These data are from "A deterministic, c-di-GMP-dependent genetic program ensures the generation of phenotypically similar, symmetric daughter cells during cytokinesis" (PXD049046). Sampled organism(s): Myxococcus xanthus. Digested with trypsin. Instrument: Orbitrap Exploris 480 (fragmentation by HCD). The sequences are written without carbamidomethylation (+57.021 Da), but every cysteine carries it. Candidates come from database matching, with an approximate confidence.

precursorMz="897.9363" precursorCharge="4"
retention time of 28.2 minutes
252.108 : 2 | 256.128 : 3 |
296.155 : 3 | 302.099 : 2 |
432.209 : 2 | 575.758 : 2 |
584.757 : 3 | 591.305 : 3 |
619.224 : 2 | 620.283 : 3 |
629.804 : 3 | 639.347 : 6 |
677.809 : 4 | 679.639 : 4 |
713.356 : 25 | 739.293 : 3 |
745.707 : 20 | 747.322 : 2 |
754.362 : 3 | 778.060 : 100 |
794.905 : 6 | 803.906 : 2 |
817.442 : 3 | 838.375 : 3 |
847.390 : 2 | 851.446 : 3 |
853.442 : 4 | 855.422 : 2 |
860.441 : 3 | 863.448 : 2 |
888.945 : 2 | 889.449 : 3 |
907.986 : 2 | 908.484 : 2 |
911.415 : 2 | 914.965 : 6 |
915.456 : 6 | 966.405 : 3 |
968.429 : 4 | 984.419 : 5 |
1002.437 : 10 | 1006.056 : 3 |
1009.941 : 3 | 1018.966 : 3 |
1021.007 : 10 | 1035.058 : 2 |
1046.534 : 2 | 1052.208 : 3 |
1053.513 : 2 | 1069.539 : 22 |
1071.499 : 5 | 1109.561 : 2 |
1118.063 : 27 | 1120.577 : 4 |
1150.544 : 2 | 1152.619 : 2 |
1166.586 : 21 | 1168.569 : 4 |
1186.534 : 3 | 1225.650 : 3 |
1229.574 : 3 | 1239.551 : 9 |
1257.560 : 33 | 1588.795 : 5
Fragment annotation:
256.128,PAS internal
296.155,y4(2+)
302.099,b3
584.757,b12-H2O(2+)
591.305,y4
619.224,b6
620.283,b13-H2O(2+)
677.809,b14(2+)
713.356,y19(3+)
745.707,y20(3+)
747.322,b7
778.060,y21(3+)
914.965,y16(2+)
984.419,b10-H2O
1002.437,b10
1021.007,y18(2+)
1069.539,y19(2+)
1109.561,y20-NH3(2+)
1118.063,y20(2+)
1166.586,y21(2+)
1186.534,b12
1229.574,a13
1239.551,b13-H2O
1257.560,b13
Peptide matches:
- ADDTTDKPASPSAPPPPDSAGELIPVNIEDEMRR	0.90
Mods: none
Error: +3.1 ppm
Intensity explained: 72%
Cleavages seen: 11 of 33
Protein: DNA gyrase subunit A (gyrA, A0A7Y4MRZ6)
Location: 17-50